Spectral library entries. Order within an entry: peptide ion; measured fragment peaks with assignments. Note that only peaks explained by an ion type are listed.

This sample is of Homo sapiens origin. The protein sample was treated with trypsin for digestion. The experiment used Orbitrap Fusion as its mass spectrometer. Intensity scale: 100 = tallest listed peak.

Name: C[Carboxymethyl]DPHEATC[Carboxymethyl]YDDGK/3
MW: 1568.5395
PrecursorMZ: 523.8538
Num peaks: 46
134.026 84 a1
136.075 67 immonium Y
147.112 26 y1
186.124 12 y2-18
204.133 78 y2
207.124 7 internal-PH-28
235.118 67 internal-PH
249.053 38 a2
259.038 19 b2-18
267.107 9 internal-HE
277.048 42 b2
297.088 12 internal-C[Carboxymethyl]Y-28
299.128 11 y5^2
319.161 48 y3
320.606 9 b5^2
325.084 7 internal-C[Carboxymethyl]Y
356.120 12 b6^2
364.160 17 internal-PHE
379.635 9 y6^2
397.642 19 b7-18^2
416.177 7 y4-18
434.187 75 y4
435.196 31 internal-PHEA
493.149 11 b4-18
536.247 13 internal-PHEAT
579.233 7 y5-18
589.726 16 y10-18^2
597.250 99 y5
598.731 55 y10^2
622.190 14 b5-18
638.249 30 y11-18^2
640.198 13 b5
647.257 100 y11^2
693.233 21 b6-18
697.261 7 internal-PHEATC[Carboxymethyl]
711.242 21 b6
740.257 12 y6-18
758.266 80 y6
794.276 20 b7-18
812.282 14 b7
859.313 33 y7
930.348 29 y8
955.293 16 b8-18
973.299 12 b8
1041.380 15 y9-18
1059.388 44 y9
Reliability: 0.99

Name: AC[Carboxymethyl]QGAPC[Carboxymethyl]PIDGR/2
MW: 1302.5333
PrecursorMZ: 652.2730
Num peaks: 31
129.066 1 internal-GA
175.118 2 y1
186.087 3 internal-QG
205.063 9 a2
226.117 2 internal-GAP
231.078 2 internal-PC[Carboxymethyl]-28
232.139 14 y2
233.058 5 b2
257.122 4 internal-QGA
259.073 3 internal-PC[Carboxymethyl]
290.079 4 internal-C[Carboxymethyl]Q
347.101 4 internal-C[Carboxymethyl]QG
347.167 4 y3
361.116 5 b3
408.189 7 y7^2
418.139 5 b4
461.181 4 a5
472.154 2 b5-17
489.176 4 b5
527.242 6 y10-18^2
527.737 2 y10-17^2
540.280 2 y5-17
557.303 10 y5
718.316 2 y6
797.359 2 y7-18
798.350 2 y7-17
815.370 100 y7
886.406 8 y8
943.428 24 y9
1054.462 4 y10-17
1071.483 3 y10
Reliability: 0.99

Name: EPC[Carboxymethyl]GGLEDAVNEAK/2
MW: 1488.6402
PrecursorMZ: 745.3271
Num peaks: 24
129.101 16 y1-18
147.112 9 y1
199.106 23 a2
209.091 15 b2-18
218.149 18 y2
276.064 23 internal-C[Carboxymethyl]GG
347.189 7 y3
370.107 20 b3-18
427.128 17 b4-18
461.235 35 y4
484.148 100 b5-18
560.302 19 y5
597.232 19 b6-18
631.340 22 y6
680.803 16 y13^2
841.300 12 b8-18
857.395 21 y8-18
875.407 98 y8
912.340 8 b9-18
988.492 30 y9
1045.512 30 y10
1102.530 28 y11
1254.486 5 b12-18
1263.552 26 y12
Reliability: 0.99

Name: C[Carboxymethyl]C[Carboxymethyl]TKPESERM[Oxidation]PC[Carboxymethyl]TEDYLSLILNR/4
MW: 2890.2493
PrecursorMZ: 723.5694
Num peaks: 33
173.127 7 internal-LS-28
175.117 5 y1
201.121 6 internal-LS
230.148 6 internal-TK
272.136 4 y2-17
279.098 3 internal-DY
289.160 12 y2
323.034 3 b2
385.222 4 y3-17
402.244 53 y3
515.329 65 y4
628.413 35 y5
634.229 6 b15^3
649.251 4 b10^2
698.416 3 y6-17
715.445 100 y6
719.320 5 prec-17^4
719.565 3 prec-17^4 iso1
755.286 4 b18^3
828.527 13 y7
828.799 4 b13^2
893.322 8 b14^2
941.834 4 b15-18^2
950.838 79 b15^2
991.593 4 y8
1023.369 9 b16-18^2
1032.369 47 b16^2
1079.899 4 b17-18^2
1088.910 9 b17^2
1123.423 21 b18-18^2
1132.426 8 b18^2
1179.971 3 b19-18^2
1180.455 4 b19-17^2
Reliability: 0.99

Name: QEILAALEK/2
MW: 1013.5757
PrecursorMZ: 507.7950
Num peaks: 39
101.070 3 a1
102.054 3 immonium E
129.101 9 y1-18
130.085 6 y1-17
147.111 14 y1
157.132 2 internal-LA-28
185.128 1 internal-LA
199.179 4 internal-IL-28
215.139 1 internal-EI-28
227.174 3 internal-IL
230.112 10 a2
240.096 13 b2-18
241.080 9 b2-17
243.132 3 internal-EI
256.164 7 internal-LAA
258.107 11 b2
258.143 11 y2-18
276.154 15 y2
314.168 1 internal-ALE
322.701 2 y6^2
353.180 7 b3-18
354.165 16 b3-17
369.249 4 internal-ILAA
371.191 4 b3
385.207 4 internal-AALE
389.238 12 y3
460.275 24 y4
466.265 4 b4-18
467.250 9 b4-17
498.788 100 prec-18^2
531.312 53 y5
537.301 7 b5-18
538.287 5 b5-17
608.338 18 b6-18
644.395 52 y6
721.422 9 b7-18
757.479 28 y7
850.463 6 b8-18
886.521 5 y8
Reliability: 0.99

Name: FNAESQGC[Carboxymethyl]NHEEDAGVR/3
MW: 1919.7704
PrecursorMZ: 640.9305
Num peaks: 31
175.118 5 y1
186.087 6 internal-NA
216.096 5 internal-SQ
245.091 19 b2-17
262.118 45 b2
316.131 5 b3-17
331.208 8 y3
333.155 10 b3
402.245 38 y4
445.172 6 b4-17
456.710 6 y8^2
517.269 7 y5
622.752 39 y11^2
646.312 12 y6
677.775 11 y12-18^2
678.267 19 y12-17^2
686.781 9 y12^2
721.786 11 y13-17^2
730.297 100 y13^2
775.356 19 y7
785.813 19 y14-18^2
794.818 41 y14^2
821.328 8 y15-18^2
821.813 10 y15-17^2
830.335 79 y15^2
878.848 8 y16-17^2
887.352 23 y16^2
912.412 8 y8
1026.448 8 y9
1244.488 16 y11
1258.429 6 b11-17
Reliability: 0.99